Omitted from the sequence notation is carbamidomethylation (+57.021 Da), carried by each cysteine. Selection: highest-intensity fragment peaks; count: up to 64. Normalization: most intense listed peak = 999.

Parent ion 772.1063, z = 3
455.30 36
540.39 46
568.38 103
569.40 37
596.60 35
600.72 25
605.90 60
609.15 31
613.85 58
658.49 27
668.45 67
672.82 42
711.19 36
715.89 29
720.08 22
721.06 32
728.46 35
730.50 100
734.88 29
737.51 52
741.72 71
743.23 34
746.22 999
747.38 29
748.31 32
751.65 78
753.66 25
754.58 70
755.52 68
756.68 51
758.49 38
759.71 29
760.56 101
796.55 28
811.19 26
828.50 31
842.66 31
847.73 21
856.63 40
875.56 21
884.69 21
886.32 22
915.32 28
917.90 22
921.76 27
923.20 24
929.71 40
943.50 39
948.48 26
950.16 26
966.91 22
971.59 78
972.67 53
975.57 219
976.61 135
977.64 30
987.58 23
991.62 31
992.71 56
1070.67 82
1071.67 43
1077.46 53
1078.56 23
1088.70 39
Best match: TRPEALKFTSIVDTPEVVLAK
Confidence: probable, 90%
Modifications: none
Elemental formula: C105H176N26O32
Calculated mass: 2313.2944 Da
Intensity explained: 12%
Backbone bonds with an ion: 6 of 20
Source protein: Nebulin (Neb, A0A571BF58)
Protein positions: 4145-4165
Taxon: Mus musculus
Measured neutral mass: 2313.297 Da
Residues the ladder does not order: T1-L6, F8-I11, T14-P15, E16-K21
Fragment assignments:
658.49: y6
856.63: y8
971.59: y9
1070.67: y10
668.45: b6
796.55: b7
737.51: y7-H2O
972.67: y9 M+1
1071.67: y10 M+1

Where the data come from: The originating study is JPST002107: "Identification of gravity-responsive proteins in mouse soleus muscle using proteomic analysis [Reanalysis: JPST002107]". Sample origin: Mus musculus. Proteomic study of mouse soleus muscle under altered gravity (spaceflight, hypergravity and hindlimb unloading) to find gravity-responsive proteins linked to muscle and bone loss. Muscles from male C57BL/6J mice were analysed against matched controls, and soluble and insoluble protein fractions appear to have been measured separately. The sample: strain: C57BL/6J; material: soleus muscle; treatment: hindlimb unloading. Protein cleavage by trypsin. Mass spectrometer used: LTQ Orbitrap Elite. Fragment tolerance: 0.5 m/z.